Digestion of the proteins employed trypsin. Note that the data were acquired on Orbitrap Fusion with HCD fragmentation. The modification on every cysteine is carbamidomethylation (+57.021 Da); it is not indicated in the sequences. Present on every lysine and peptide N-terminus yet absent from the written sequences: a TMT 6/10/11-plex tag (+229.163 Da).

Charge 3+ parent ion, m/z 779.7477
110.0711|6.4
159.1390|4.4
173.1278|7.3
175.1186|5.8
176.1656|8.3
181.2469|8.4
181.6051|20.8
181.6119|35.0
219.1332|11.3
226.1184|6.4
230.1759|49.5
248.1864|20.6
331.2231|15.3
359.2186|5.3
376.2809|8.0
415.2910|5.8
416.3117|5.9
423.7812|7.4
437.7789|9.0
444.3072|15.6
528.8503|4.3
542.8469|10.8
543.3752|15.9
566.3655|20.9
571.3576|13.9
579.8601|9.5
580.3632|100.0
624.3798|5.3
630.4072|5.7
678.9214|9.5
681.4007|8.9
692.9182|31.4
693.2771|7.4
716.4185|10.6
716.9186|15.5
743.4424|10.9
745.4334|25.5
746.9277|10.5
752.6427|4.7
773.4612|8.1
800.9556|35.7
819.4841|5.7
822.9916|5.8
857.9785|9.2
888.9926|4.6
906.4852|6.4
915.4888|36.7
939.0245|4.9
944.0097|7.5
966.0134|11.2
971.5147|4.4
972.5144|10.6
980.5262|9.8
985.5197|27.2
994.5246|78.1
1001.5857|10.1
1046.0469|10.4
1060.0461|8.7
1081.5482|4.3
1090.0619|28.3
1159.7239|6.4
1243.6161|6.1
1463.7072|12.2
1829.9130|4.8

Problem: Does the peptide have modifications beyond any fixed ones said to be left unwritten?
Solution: No reportable modification.

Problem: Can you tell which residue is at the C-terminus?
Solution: Serine, S.

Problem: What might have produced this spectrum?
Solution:
1. TIVSDGKPQTDNDTGMIS (near certain, 99%)

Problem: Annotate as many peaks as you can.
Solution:
219.1332 → y2
331.2231 → b1
444.3072 → b2
543.3752 → b3
630.4072 → b4
745.4334 → b5
1159.7239 → b7
580.3632 → b7(2+)
692.9182 → b9(2+)
743.4424 → b10(2+)
800.9556 → b11(2+)
857.9785 → b12(2+)
915.4888 → b13(2+)
966.0134 → b14(2+)
994.5246 → b15(2+)
1060.0461 → b16(2+)
571.3576 → b7-18(2+)
906.4852 → b13-18(2+)
985.5197 → b15-18(2+)
416.3117 → a2
226.1184 → internal PQ
415.2910 → internal GK

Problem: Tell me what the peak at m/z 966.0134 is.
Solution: The peak at m/z 966.0134 comes from b14(2+), that is, the first 14 residues (TIVSDGKPQTDNDT), charge 2+.